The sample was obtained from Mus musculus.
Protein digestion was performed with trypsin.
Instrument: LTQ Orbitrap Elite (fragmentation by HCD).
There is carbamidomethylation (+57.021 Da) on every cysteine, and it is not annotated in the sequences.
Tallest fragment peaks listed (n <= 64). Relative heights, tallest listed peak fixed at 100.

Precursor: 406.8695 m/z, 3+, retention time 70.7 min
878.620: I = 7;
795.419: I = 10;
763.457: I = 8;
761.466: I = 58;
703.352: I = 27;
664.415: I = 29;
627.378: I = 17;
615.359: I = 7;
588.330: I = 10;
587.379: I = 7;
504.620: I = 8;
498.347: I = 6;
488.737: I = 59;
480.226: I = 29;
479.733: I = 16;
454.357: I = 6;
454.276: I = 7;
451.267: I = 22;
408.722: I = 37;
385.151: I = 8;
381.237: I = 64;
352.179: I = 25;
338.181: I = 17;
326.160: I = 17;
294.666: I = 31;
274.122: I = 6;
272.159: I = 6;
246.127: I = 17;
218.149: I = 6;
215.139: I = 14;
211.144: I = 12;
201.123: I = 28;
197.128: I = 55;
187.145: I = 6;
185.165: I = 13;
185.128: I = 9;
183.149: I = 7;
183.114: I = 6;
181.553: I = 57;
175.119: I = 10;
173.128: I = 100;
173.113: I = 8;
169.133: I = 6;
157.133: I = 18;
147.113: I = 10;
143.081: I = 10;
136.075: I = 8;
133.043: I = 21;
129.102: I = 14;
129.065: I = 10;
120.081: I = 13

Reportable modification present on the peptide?
No reportable modification.

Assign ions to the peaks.
y7++ = 488.737, y6++ = 408.722, y4++ = 294.666, y7-NH3++ = 480.226, y5+ = 703.352, y5++ = 352.179, y3+ = 451.267, imm(C(cam)) = 133.043, y2+ = 338.181, y7+++ = 326.160, y7-H2O++ = 479.733, a2+ = 215.139, y4+ = 588.330, y1+ = 175.119, b3-H2O+ = 385.151, imm(Y) = 136.075

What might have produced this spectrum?
EICLDHLYR (99%)